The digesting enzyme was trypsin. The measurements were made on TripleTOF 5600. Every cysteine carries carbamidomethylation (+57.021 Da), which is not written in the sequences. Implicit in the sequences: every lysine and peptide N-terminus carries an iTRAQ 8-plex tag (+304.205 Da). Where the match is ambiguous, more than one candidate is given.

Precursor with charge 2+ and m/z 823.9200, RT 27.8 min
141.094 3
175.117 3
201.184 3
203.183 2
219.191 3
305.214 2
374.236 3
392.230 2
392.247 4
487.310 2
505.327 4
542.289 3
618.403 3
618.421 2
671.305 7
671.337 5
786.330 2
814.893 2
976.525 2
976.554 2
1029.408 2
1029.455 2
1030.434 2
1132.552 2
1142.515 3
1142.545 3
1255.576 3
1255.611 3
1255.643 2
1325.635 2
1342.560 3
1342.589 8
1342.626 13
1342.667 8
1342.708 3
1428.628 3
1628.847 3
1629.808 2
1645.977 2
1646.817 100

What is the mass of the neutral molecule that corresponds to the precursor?
1645.825 Da [(m/z − 1.00728) × 2].

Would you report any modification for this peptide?
None to report.

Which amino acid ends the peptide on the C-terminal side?
Arginine, symbol R.

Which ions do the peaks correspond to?
175.12 (y1 +R) | 671.31 (y5) | 786.33 (y6 +D) | 1029.41 (y8 +NE) | 1142.52 (y9 +L) | 1255.61 (y10 +L) | 392.25 (b1 +S) | 505.33 (b2 +L) | 618.42 (b3 +L) | 976.53 (b6 +NED) | 1325.64 (b9 +EYG) | 487.31 (b2-H2O) | 1646.82 (prec) | 305.21 (intact tag)

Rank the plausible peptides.
SLLNEDEYGFR
Confidence: 0.99

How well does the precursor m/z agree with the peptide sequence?
The calculated m/z equals 823.9200; accordingly, the error equals 0.0 ppm.

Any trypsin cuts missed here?
Missed sites: 0.